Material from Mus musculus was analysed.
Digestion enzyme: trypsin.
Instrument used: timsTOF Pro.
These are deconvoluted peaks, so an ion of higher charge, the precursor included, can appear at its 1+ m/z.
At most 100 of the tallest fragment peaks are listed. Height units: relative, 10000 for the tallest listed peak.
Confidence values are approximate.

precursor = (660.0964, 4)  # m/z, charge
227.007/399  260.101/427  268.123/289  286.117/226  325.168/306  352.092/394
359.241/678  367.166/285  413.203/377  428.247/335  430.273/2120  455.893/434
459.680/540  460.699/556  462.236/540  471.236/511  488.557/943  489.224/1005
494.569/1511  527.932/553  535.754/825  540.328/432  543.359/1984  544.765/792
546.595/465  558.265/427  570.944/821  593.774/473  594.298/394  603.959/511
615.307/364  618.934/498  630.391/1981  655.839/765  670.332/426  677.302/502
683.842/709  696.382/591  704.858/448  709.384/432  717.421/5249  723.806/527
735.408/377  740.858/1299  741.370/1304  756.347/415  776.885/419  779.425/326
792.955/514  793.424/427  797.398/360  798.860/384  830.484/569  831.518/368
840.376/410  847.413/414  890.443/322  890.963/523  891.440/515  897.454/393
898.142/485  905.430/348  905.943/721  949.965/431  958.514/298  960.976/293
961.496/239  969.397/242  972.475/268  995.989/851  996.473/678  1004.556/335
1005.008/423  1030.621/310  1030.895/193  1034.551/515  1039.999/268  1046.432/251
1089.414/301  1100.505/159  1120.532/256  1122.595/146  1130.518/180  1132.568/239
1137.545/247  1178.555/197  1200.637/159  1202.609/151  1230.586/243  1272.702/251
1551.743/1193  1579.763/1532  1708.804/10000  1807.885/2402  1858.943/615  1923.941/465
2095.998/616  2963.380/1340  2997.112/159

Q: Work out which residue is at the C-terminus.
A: Arginine, written R.

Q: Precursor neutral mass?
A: The neutral mass is 2636.356 Da, from (m/z − 1.00728) × 4.

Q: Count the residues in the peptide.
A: It contains 23 residues.

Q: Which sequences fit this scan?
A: KGNREC[Carbamidomethyl]EQILHDVEVLSSLALAR 0.99

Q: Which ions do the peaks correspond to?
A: {"359.241": "y3", "430.273": "y4", "455.893": "b11^3", "543.359": "y5", "558.265": "b9^2", "630.391": "y6", "655.839": "p-NH3^4", "696.382": "y13-H2O^2", "717.421": "y7", "740.858": "b12^2", "960.976": "b16^2", "995.989": "b17-NH3^2", "1272.702": "y12", "1579.763": "b13", "1708.804": "b14", "1807.885": "b15"}